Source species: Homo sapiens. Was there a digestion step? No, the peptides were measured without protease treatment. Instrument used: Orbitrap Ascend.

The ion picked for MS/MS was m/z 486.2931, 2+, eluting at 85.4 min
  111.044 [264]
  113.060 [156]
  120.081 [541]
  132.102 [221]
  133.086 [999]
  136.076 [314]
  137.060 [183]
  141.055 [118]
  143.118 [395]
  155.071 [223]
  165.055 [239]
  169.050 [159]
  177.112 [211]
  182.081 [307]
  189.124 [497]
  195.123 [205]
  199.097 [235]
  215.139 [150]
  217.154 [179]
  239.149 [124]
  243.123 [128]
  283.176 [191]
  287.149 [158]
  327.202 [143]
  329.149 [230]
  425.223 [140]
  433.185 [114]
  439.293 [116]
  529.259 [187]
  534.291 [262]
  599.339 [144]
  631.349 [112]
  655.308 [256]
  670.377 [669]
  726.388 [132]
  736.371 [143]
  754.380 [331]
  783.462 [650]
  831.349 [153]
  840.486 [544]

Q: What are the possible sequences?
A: KEVELALGI
Match confidence: 0.95

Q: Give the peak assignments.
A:
132.10,y1
189.12,y2
599.34,b5
670.38,b6
783.46,b7
840.49,b8

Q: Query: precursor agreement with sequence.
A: Calculated m/z 486.2922 implies an error of +1.8 ppm.

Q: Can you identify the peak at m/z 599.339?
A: The m/z 599.339 peak is b5, meaning the first 5 residues (KEVEL), charge 1+.